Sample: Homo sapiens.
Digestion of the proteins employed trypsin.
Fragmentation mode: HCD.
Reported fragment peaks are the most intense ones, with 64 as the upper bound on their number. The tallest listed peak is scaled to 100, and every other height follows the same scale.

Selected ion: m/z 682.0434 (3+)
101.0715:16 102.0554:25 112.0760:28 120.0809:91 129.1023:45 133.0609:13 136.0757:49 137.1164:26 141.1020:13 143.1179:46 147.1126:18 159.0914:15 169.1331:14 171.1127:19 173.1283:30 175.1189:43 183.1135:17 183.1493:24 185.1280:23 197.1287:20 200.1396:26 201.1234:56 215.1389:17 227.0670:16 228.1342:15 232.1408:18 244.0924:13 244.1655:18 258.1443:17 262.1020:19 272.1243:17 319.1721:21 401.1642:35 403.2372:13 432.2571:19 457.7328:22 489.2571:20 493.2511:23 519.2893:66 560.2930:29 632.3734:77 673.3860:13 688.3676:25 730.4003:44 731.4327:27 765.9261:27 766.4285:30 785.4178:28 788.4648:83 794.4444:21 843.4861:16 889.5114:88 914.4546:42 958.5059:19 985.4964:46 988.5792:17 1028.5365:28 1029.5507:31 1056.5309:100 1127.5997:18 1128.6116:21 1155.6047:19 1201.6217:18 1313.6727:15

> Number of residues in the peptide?
Length: 20 residues.

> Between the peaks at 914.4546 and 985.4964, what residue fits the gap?
The spacing comes out at 71.0418. That corresponds to alanine (A), residue mass 71.0371.

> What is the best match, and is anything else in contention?
SLDRALEEAAVTGVLSLSGR
Confidence: secure, 99%

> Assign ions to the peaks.
1056.5309: b10
889.5114: y9
788.4648: y8
632.3734: y6
519.2893: y5
201.1234: b2
143.1179: internal AV-CO
985.4964: b9
175.1189: y1
914.4546: b8
401.1642: internal EEAA
173.1283: a2
785.4178: b7
1028.5365: a10
102.0554: immonium E
185.1280: internal AL
493.2511: b9²⁺
457.7328: b8²⁺
319.1721: y3
1128.6116: a11+i
1155.6047: b11
171.1127: internal AV
432.2571: y4
1127.5997: a11
232.1408: y2
183.1135: b2-H2O
258.1443: internal VTG
272.1243: internal EAA
988.5792: y10
1313.6727: b13

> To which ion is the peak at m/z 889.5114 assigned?
Ion: y9. m/z: 889.5114. Corresponds to the last 9 residues (TGVLSLSGR), charge 1+.

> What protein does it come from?
DISP complex protein LRCH3 (LRCH3, Q96II8), residues 48 to 67.